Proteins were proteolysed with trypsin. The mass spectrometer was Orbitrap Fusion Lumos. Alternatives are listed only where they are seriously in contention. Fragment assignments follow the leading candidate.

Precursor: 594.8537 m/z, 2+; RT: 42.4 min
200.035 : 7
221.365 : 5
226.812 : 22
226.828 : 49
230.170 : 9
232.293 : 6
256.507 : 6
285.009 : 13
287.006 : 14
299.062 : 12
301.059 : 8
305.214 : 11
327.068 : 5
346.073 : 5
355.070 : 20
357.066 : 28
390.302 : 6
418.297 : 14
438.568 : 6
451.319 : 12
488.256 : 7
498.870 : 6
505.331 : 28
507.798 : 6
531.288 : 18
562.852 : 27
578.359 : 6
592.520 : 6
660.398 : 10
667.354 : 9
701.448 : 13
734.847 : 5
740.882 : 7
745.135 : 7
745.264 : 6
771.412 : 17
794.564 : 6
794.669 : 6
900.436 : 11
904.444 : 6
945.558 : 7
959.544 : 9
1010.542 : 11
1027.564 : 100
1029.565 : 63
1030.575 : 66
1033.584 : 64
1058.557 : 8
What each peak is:
488.256,y4
771.412,y7 +SPV
418.297,b1 +(tmtpro)-L
505.331,b2 +S
701.448,b4 +PV
667.354,y6-17
390.302,a1
305.214,whole tag
Leading candidate: (tmtpro)-LSPVNQAR
Probability: 90%
PTMs: a TMTpro tag on the N-terminus | Precursor mass error: -1.6 ppm | Matched intensity: 13% | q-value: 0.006 | Neutral mass: 1187.693 Da